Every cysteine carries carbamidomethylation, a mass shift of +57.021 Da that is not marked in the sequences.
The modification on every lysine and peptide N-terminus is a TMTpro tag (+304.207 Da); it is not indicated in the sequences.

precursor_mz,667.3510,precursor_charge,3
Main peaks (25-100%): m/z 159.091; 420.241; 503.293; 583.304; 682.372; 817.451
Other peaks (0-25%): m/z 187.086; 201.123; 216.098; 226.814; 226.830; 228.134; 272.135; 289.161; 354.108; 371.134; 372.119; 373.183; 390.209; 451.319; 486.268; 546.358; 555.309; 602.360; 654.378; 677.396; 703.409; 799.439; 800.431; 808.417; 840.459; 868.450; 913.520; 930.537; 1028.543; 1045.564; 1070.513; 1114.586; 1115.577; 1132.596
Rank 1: DYVWSDLNTVLTNR, probability 99%
Error: -1.2 ppm; Bond coverage: 12 of 13; Protein match: Methionine--tRNA ligase (metG, Q6MMA3); Taxon: Bdellovibrio bacteriovorus; Observed mass: 1999.031 Da; Residues the ladder does not order: N13-R14
Annotated peaks:
imm(W) 159.091
int(TV) 201.123
int(NT) 216.098
int(LN) 228.134
y2-17 272.135
y2 289.161
y3-17 373.183
y3 390.209
b1 420.241
y4-17 486.268
y4 503.293
a2 555.309
b2 583.304
y5 602.360
a3 654.378
b3 682.372
y6 703.409
y7-18 799.439
y7-17 800.431
y7 817.451
a4 840.459
b4 868.450
y8 930.537
y9-17 1028.543
y9 1045.564
b6 1070.513
y10-18 1114.586
y10-17 1115.577
y10 1132.596

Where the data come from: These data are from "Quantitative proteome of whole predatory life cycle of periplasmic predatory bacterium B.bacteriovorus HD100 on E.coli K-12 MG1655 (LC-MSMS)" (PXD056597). The sample originates from Bdellovibrio bacteriovorus HD100. The sample: strain: HD100 and K-12 MG1655; material: cell pellet; genotype: wild type; medium: Ca/HEPES buffer. Peptides were generated by digestion with trypsin. For these measurements the instrument was Orbitrap Fusion Lumos.